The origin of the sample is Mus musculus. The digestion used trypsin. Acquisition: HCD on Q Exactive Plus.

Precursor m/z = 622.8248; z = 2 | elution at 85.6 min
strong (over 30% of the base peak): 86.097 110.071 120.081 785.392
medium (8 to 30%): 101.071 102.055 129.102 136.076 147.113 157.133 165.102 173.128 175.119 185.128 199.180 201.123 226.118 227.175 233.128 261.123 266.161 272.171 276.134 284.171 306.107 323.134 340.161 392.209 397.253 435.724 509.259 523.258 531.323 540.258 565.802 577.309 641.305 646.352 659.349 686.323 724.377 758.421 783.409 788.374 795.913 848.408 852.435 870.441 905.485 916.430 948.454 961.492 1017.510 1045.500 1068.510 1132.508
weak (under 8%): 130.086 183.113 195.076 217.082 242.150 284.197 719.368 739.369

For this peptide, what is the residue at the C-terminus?
That is lysine (K).

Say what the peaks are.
[(147.113, "y1"), (284.171, "y2"), (397.253, "y3"), (659.349, "y5"), (758.421, "y6"), (905.485, "y7"), (565.802, "y9++"), (340.161, "b3"), (129.102, "y1-H2O"), (130.086, "y1-NH3"), (266.161, "y2-H2O"), (195.076, "b2-NH3"), (323.134, "b3-NH3"), (86.097, "L/I immonium"), (101.071, "Q immonium"), (110.071, "H immonium"), (120.081, "F immonium")]

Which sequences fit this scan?
NPQFVFDIHK [firm, 99%]

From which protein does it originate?
Plexin-A4 (Plxna4, Q80UG2), residues 1753 to 1762 (shared; other genes: 3).

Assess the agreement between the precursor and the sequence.
Error in ppm: +0.1 (calculated m/z 622.8248).